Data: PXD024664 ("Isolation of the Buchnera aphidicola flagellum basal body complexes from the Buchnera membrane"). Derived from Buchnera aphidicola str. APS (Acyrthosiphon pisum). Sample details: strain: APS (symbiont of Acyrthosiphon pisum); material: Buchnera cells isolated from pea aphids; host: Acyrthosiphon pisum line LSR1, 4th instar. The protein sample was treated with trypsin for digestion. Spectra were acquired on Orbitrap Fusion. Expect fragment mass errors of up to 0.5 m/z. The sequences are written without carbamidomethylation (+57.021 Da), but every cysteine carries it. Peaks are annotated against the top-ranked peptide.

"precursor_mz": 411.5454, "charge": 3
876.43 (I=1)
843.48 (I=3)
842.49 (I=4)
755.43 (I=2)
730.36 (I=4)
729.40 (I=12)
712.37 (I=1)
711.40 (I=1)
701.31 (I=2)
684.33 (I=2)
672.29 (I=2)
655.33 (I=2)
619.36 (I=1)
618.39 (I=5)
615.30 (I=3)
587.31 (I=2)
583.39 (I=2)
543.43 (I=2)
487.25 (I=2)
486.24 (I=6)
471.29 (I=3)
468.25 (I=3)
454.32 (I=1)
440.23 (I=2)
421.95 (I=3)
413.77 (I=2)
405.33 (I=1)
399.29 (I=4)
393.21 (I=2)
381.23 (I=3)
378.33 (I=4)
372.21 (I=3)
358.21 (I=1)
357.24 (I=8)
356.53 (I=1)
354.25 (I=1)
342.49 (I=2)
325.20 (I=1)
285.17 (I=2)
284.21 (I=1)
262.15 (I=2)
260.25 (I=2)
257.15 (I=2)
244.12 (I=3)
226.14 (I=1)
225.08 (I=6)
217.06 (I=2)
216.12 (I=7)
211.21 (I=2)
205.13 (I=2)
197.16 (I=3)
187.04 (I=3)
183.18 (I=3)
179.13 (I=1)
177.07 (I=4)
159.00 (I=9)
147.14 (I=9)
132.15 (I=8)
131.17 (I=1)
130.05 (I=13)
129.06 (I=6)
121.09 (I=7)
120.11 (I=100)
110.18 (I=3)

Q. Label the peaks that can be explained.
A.
147.14 → y(1)
260.25 → y(2)
357.24 → y(3)
471.29 → y(4)
618.39 → y(5)
755.43 → y(6)
378.33 → y(6)(2+)
842.49 → y(7)
421.95 → y(7)(2+)
205.13 → b(2)
615.30 → b(5)
130.05 → y(1)-17
177.07 → a(2)
110.18 → immonium H
120.11 → immonium F
159.00 → immonium W
358.21 → y(3)+i
619.36 → y(5)+i
843.48 → y(7)+i

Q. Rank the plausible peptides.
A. FGWSHFNPLK [0.99]

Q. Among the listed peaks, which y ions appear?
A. y1, y2, y3, y4, y5, y6 and y7.